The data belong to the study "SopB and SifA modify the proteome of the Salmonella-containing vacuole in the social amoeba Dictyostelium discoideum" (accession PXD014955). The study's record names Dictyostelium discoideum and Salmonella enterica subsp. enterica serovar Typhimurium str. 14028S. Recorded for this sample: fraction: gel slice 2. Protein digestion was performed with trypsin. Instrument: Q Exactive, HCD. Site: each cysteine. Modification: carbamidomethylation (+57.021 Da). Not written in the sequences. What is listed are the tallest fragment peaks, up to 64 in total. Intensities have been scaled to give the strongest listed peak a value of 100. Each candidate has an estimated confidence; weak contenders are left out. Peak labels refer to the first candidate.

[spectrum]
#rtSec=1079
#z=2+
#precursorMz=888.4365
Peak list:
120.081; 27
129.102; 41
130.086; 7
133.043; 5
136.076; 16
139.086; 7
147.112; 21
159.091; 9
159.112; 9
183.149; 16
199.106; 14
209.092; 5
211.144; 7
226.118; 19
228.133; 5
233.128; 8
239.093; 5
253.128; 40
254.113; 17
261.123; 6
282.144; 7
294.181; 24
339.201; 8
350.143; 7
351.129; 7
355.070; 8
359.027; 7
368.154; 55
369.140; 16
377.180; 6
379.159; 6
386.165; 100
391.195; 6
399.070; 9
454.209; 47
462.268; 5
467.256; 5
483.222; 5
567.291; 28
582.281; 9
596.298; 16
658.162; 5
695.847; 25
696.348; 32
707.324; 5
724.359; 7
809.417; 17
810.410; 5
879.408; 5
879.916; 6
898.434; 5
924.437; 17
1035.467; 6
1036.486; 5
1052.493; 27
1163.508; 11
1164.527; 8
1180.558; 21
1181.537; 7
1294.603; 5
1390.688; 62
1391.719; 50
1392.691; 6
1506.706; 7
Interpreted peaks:
147.112  y1
294.181  y2
454.209  y3
567.291  y4
696.348  y5
809.417  y6
924.437  y7
1052.493  y8
1180.558  y9
1390.688  y11
695.847  y11++
386.165  b3
483.222  b4
596.298  b5
724.359  b6
129.102  y1-H2O
130.086  y1-NH3
1035.467  y8-NH3
582.281  y9-NH3++
253.128  b2-H2O
254.113  b2-NH3
368.154  b3-H2O
369.140  b3-NH3
707.324  b6-NH3
879.408  precursor-H2O++
879.916  precursor-NH3++
183.149  internal PL-CO
211.144  internal PL
339.201  internal PLQ
467.256  internal PLQQ
120.081  F immonium
133.043  C(cam) immonium
Candidate sequences:
1. (+27.99)-NKDPLQQDLELCFK	0.90
Modifications: formylation on the N-terminus
Precursor error: +1.4 ppm
Share of listed intensity explained: 72%
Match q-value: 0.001
From protein: Myosin-2 heavy chain (mhcA, P08799)
Protein positions: 588-601
Species: Dictyostelium discoideum
Precursor neutral mass: 1774.858 Da
Order taken from the database: N1-D3